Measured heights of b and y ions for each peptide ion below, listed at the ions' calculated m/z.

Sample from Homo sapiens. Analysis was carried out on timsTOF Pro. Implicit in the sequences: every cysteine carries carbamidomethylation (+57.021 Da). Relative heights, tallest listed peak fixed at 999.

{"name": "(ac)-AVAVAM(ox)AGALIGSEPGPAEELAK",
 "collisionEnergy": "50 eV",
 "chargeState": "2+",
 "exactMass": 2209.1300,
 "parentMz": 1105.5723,
 "mz": [213.123, 284.160, 331.234, 383.229, 454.266, 460.277, 589.319, 601.301, 672.339, 729.360, 757.409, 800.397, 814.430, 911.483, 913.481, 1026.565, 1040.526, 1083.587, 1127.558, 1184.579, 1297.663, 1299.661, 1410.747, 1481.785],
 "ab": [179, 461, 175, 601, 999, 53, 271, 616, 567, 335, 199, 572, 175, 553, 373, 218, 218, 320, 238, 475, 233, 49, 242, 189],
 "assignment": ["b2", "b3", "y3", "b4", "b5", "y4", "y5", "b6", "b7", "b8", "y7", "b9", "y8", "y9", "b10", "b11", "y10", "b12", "y11", "y12", "y13", "b14", "y14", "y15"]}

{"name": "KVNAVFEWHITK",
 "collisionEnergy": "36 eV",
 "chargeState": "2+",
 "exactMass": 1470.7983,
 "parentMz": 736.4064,
 "mz": [248.160, 342.214, 361.245, 413.251, 498.303, 512.319, 659.388, 684.383, 788.430, 813.425, 960.494, 974.509, 1059.562, 1130.599, 1224.652, 1244.642, 1325.700, 1343.711],
 "ab": [524, 281, 718, 491, 362, 432, 297, 464, 221, 999, 335, 351, 178, 281, 265, 167, 130, 184],
 "assignment": ["y2", "b3", "y3", "b4", "y4", "b5", "b6", "y5", "b7", "y6", "y7", "b8", "y8", "y9", "b10", "y10", "b11", "y11"]}

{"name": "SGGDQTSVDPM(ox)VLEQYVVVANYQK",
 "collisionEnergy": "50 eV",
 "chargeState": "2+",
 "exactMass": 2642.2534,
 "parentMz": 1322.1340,
 "mz": [438.235, 445.168, 546.215, 552.278, 623.315, 633.247, 722.383, 732.316, 821.452, 847.343, 920.520, 1083.583, 1211.642, 1303.583],
 "ab": [504, 196, 308, 514, 756, 383, 999, 439, 215, 532, 224, 439, 261, 103],
 "assignment": ["y3", "b5", "b6", "y4", "y5", "b7", "y6", "b8", "y7", "b9", "y8", "y9", "y10", "b13"]}

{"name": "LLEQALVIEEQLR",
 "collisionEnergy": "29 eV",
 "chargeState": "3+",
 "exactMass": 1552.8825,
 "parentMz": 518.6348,
 "mz": [288.203, 356.218, 416.262, 484.277, 545.304, 555.314, 668.398, 674.347, 767.466, 787.431, 886.499, 999.583],
 "ab": [261, 158, 219, 319, 655, 524, 289, 999, 83, 436, 236, 233],
 "assignment": ["y2", "b3", "y3", "b4", "y4", "b5", "b6", "y5", "b7", "y6", "y7", "y8"]}

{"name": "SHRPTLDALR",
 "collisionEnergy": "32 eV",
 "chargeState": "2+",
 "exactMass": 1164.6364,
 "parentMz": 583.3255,
 "mz": [225.098, 288.203, 359.240, 381.199, 474.267, 579.300, 587.351, 688.399, 785.452, 807.411, 878.448, 991.532],
 "ab": [435, 311, 999, 376, 176, 135, 306, 306, 223, 282, 59, 65],
 "assignment": ["b2", "y2", "y3", "b3", "y4", "b5", "y5", "y6", "y7", "b7", "b8", "b9"]}

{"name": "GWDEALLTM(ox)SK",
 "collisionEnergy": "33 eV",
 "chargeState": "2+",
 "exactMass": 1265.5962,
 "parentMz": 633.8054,
 "mz": [234.145, 244.108, 359.135, 381.180, 482.228, 488.178, 559.215, 595.312, 672.299, 708.396, 779.433, 908.476, 1023.503],
 "ab": [817, 434, 390, 258, 452, 283, 390, 999, 295, 754, 698, 239, 333],
 "assignment": ["y2", "b2", "b3", "y3", "y4", "b4", "b5", "y5", "b6", "y6", "y7", "y8", "y9"]}

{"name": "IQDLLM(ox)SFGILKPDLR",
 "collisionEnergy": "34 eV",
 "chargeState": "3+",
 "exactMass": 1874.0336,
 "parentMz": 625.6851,
 "mz": [242.150, 288.203, 357.177, 403.230, 456.287, 470.261, 500.283, 529.821, 573.338, 628.378, 646.855, 703.397, 730.380, 741.462, 759.939, 817.412, 817.453, 854.546, 881.482, 911.567, 1021.502, 1058.636, 1145.668, 1292.703],
 "ab": [317, 567, 732, 123, 280, 493, 999, 243, 415, 542, 432, 366, 218, 547, 210, 177, 230, 148, 382, 354, 95, 193, 82, 45],
 "assignment": ["b2", "y2", "b3", "y3", "y8++", "b4", "y4", "y9++", "y10++", "y5", "y11++", "y12++", "b6", "y6", "y13++", "b7", "y14++", "y7", "y15++", "y8", "b9", "y9", "y10", "y11"]}

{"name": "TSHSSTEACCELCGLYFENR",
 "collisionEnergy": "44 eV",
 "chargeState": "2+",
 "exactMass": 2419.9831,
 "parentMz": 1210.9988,
 "mz": [413.178, 565.273, 728.336, 730.300, 801.337],
 "ab": [999, 296, 232, 136, 376],
 "assignment": ["b4", "y4", "y5", "b7", "b8"]}